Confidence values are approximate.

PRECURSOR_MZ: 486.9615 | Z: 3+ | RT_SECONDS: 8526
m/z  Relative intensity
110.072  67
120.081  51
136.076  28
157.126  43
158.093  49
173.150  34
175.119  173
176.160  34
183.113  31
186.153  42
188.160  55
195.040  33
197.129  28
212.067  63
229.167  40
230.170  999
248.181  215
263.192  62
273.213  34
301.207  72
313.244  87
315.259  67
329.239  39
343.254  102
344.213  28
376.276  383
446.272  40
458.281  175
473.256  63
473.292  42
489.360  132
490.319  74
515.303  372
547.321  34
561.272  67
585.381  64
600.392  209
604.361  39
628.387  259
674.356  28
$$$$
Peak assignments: [(230.170, "tag ion"), (376.276, "y1+"), (515.303, "b3+"), (628.387, "b4+"), (600.392, "a4+"), (458.281, "b2+"), (343.254, "b1+"), (490.319, "y2+"), (315.259, "a1+"), (473.292, "y2-NH3+"), (604.361, "y3+")]
Candidate: (tmt)-LDGLLNNNK(tmt), 99%
Formula: C58[13C]8H113N15[15N]2O19
Monoisotopic mass: 1457.8608 Da
Error: +1.3 ppm
Explained intensity: 61%
Backbone bonds with an ion: 7 of 8
Source protein: Uncharacterized protein (EHUX00137_LOCUS34297, R1DBQ2)
Protein's organism: Emiliania huxleyi
Measured neutral mass: 1457.863 Da

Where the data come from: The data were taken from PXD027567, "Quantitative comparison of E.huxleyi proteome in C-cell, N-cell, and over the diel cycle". The analysed material came from Emiliania huxleyi. The digesting enzyme was trypsin. Peptides were fragmented with HCD and the spectra were recorded on Q Exactive HF.